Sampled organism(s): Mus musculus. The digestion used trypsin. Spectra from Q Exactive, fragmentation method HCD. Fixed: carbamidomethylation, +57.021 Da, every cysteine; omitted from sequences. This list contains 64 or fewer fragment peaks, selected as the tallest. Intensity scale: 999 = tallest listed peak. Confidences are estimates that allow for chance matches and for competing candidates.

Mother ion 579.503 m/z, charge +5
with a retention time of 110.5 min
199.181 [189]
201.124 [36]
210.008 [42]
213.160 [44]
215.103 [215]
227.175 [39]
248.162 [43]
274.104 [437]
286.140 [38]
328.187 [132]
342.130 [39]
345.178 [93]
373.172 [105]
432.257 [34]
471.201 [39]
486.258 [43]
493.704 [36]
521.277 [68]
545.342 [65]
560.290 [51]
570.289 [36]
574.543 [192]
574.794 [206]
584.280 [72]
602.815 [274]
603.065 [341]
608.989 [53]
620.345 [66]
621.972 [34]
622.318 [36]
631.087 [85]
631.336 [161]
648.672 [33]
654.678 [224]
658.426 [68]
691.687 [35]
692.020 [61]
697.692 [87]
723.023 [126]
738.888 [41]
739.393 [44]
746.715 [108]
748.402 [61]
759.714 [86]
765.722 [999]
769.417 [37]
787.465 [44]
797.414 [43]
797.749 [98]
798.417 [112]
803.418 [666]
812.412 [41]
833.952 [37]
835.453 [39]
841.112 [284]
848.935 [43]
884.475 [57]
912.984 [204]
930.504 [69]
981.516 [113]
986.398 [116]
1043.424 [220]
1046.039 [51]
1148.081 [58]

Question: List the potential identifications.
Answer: SADVIIGFEHGTAVERGTHEELLERK - 0.99

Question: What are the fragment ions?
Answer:
  765.72 y20+++
  274.10 b3
  841.11 y22+++
  654.68 y17+++
  215.10 DV internal
  912.98 y16++
  199.18 II-CO internal
  328.19 DVI internal
  981.52 y17++
  746.72 y19+++
  373.17 b4
  345.18 a4
  697.69 y18+++
  658.43 y5
  545.34 y4
  1148.08 y20++
  884.48 y15++
  608.99 y16+++
  1046.04 y18++
  787.47 y6
  213.16 VI internal
  486.26 b5
  471.20 GFEH internal
  227.18 II internal
  286.14 ADV internal
  833.95 y14++
  432.26 y3

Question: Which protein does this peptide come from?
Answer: Bile salt export pump (Abcb11, Q9QY30), residues 622 to 647.

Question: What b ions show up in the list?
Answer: b3, b4 and b5.